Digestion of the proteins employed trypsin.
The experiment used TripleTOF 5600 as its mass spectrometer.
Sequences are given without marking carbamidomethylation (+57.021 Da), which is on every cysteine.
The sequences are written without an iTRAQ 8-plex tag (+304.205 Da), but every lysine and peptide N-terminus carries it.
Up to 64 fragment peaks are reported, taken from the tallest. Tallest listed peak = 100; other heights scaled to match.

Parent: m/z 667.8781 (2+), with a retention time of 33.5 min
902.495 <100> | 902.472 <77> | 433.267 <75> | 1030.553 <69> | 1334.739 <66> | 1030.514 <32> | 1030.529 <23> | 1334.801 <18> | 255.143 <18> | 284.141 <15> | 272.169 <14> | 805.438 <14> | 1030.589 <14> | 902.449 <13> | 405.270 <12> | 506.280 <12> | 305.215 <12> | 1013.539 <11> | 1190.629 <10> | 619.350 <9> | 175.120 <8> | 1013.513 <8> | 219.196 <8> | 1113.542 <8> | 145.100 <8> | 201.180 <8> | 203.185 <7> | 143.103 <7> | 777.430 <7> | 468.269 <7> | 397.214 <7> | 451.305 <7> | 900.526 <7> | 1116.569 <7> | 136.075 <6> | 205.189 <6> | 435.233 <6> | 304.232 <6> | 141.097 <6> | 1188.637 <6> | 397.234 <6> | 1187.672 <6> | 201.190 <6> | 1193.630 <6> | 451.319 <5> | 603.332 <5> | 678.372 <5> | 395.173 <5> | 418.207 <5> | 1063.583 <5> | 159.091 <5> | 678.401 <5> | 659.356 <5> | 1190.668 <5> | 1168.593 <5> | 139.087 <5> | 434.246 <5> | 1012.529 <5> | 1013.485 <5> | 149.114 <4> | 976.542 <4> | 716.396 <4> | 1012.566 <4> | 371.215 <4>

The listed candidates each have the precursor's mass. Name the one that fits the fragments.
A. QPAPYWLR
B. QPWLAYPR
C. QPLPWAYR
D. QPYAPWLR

Which one? B, QPWLAYPR. How many b and y ions does each candidate match? 4 for A, 11 for B, 4 for C and 4 for D.

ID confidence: very strong, 99%
Fragment ions: 136.08 (imm. Y), 159.09 (imm. W), 175.12 (y1), 255.14 (y2-NH3), 272.17 (y2), 405.27 (a1), 418.21 (y3-NH3), 433.27 (b1), 435.23 (y3), 506.28 (y4), 619.35 (y5), 659.36 (p-NH3++), 716.40 (b3), 805.44 (y6), 900.53 (b5), 902.50 (y7), 1063.58 (b6), 1334.74 (p)